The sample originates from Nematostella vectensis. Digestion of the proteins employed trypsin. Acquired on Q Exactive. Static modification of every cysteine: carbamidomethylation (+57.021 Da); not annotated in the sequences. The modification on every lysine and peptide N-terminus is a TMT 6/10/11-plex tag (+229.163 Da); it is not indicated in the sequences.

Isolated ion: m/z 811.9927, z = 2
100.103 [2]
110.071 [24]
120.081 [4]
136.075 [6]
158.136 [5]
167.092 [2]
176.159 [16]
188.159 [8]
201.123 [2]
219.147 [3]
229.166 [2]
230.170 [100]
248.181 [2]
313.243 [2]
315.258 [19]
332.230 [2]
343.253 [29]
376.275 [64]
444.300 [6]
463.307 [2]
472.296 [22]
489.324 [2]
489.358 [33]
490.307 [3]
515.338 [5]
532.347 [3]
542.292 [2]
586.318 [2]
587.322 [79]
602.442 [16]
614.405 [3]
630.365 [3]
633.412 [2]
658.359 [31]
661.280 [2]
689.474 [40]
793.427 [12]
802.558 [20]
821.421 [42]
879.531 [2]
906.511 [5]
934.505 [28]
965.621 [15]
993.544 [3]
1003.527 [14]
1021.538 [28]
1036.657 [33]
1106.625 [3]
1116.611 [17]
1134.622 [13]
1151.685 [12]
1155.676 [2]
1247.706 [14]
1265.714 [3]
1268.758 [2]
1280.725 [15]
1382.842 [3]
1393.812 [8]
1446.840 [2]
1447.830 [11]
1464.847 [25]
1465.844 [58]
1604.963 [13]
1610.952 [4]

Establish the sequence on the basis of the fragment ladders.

Precursor: m/z 811.9927; charge: 2+; neutral mass: 1621.971 Da.

Reading the y ions from the C-terminus, with water plus a proton (19.018) as the start:
y1 376.275: +357.257 = K(+229.16)
y2 489.358: +113.083 = L/I
y3 602.442: +113.084 = L/I
y4 689.474: +87.032 = S
y5 802.558: +113.084 = L/I
y6 965.621: +163.063 = Y
y7 1036.657: +71.036 = A
y8 1151.685: +115.028 = D
y9 1280.725: +129.040 = E
Taking the last y ion from MH+ leaves 342.25 = L/I with the terminal +229.16

b ladder, starting at 1.007 for a proton, read from the N-terminus:
b1 343.253: +342.246 = L/I with the terminal +229.16
b2 472.296: +129.043 = E
b3 587.322: +115.026 = D
b4 658.359: +71.037 = A
b5 821.421: +163.062 = Y
b6 934.505: +113.084 = L/I
b7 1021.538: +87.033 = S
b8 1134.622: +113.084 = L/I
b9 1247.706: +113.084 = L/I
The whole peptide (MH+ - H2O) lies 357.26 above the last b ion, matching K(+229.16)

This spectrum was matched to LEDAYLSLLK, which has a computed mass of 1621.970 Da. The steps do not tell L from I, so the letters chosen there are not shown by the ladders.

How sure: high
Peaks accounted for: 136.075 -> Imm-Y | 201.123 -> int(LS) | 230.170 -> cleaved tag | 315.258 -> a1 | 343.253 -> b1 | 376.275 -> y1 | 444.300 -> a2 | 472.296 -> b2 | 489.358 -> y2 | 587.322 -> b3 | 602.442 -> y3 | 630.365 -> a4 | 658.359 -> b4 | 689.474 -> y4 | 793.427 -> a5 | 802.558 -> y5 | 821.421 -> b5 | 906.511 -> a6 | 934.505 -> b6 | 965.621 -> y6 | 993.544 -> a7 | 1003.527 -> b7-H2O | 1021.538 -> b7 | 1036.657 -> y7 | 1106.625 -> a8 | 1116.611 -> b8-H2O | 1134.622 -> b8 | 1151.685 -> y8 | 1247.706 -> b9 | 1280.725 -> y9